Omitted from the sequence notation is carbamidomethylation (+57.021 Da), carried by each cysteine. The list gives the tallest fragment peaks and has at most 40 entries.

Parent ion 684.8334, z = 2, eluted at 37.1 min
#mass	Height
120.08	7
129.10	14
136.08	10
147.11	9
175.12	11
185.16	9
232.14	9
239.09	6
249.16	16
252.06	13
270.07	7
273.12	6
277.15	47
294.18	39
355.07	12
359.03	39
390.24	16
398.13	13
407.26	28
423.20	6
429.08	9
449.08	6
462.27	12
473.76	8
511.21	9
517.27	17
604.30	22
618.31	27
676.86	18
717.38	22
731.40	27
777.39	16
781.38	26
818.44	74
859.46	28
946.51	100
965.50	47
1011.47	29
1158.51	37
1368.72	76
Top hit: MSGQFTISDLNR
Probability correct: 99%
Other possibilities: -
Precursor mass error: +1.4 ppm; Cleavages seen: 6 of 11; Neutral mass: 1367.652 Da
Labelled peaks: imm(F) 120.08; y1 175.12; SGQ internal 273.12; y4 517.27; y5 604.30; y6 717.38; y7 818.44; y8 965.50

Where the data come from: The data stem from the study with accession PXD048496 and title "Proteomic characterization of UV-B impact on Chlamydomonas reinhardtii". The origin of the sample is Chlamydomonas reinhardtii. Cells disrupted with glass beads; membrane-enriched pellet solubilized in SDS/Laemmli, stacked in NuPAGE gel, in-gel trypsin digestion; nanoLC-MS/MS on a C18 column with 120-min gradient, Q Exactive HF, label-free. Protein cleavage by trypsin. Instrument used: Q Exactive HF.